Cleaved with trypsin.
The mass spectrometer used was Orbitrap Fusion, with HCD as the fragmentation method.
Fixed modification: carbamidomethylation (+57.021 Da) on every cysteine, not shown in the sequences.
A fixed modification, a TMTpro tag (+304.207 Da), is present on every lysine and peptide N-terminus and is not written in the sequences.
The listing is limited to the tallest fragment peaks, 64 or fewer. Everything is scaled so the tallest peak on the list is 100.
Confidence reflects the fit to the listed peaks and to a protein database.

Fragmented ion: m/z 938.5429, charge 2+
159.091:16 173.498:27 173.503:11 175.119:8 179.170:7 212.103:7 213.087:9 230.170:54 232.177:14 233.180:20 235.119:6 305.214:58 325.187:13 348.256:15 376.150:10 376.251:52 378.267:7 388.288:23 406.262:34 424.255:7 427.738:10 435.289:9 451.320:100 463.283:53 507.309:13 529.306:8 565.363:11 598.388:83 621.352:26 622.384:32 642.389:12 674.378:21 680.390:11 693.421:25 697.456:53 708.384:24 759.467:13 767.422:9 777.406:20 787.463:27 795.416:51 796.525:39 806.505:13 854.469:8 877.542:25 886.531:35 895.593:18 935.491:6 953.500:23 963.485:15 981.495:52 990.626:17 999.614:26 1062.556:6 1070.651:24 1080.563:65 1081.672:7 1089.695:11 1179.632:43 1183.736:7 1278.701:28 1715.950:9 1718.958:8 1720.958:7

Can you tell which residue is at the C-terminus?
K (lysine).

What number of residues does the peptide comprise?
The peptide is 11 residues long.

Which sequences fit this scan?
#1 TTNSSWVVVFK (confidence 99%)

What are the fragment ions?
| m/z | ion |
|---|---|
| 159.091 | imm. W |
| 305.214 | whole tag |
| 378.267 | a1 |
| 406.262 | b1 |
| 451.320 | y1 |
| 507.309 | b2 |
| 598.388 | y2 |
| 621.352 | b3 |
| 680.390 | a4 |
| 697.456 | y3 |
| 708.384 | b4 |
| 767.422 | a5 |
| 777.406 | b5-H2O |
| 795.416 | b5 |
| 796.525 | y4 |
| 895.593 | y5 |
| 953.500 | a6 |
| 963.485 | b6-H2O |
| 981.495 | b6 |
| 1062.556 | b7-H2O |
| 1080.563 | b7 |
| 1081.672 | y6 |
| 1179.632 | b8 |
| 1278.701 | b9 |

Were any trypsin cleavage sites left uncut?
Zero missed sites.